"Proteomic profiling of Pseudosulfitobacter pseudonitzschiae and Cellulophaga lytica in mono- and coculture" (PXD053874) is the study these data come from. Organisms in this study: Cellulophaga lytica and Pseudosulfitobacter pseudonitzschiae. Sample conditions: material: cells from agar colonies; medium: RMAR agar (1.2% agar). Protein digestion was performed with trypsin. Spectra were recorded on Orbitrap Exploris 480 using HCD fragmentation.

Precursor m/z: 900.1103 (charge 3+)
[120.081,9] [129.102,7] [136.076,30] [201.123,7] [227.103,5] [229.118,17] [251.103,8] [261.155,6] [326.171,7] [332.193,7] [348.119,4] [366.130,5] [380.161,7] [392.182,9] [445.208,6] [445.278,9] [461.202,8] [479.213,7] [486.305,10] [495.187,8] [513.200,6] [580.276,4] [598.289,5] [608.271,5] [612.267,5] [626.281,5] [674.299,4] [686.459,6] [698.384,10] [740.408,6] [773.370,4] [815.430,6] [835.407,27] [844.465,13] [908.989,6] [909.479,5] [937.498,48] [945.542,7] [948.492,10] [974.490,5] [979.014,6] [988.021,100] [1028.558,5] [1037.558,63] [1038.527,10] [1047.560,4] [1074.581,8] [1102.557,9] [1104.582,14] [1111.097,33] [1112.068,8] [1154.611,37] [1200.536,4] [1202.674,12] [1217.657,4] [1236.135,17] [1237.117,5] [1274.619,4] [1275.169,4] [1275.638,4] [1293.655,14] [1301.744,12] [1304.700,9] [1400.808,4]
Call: KVGMGDGQQANNPWLQEFPDPITR
Estimated confidence: leaning
Observed mass: 2697.309 Da
Peaks accounted for: 120.081 = imm. F; 486.305 = y4; 698.384 = y6; 773.370 = b8; 974.490 = y8; 1102.557 = y9; 1200.536 = b12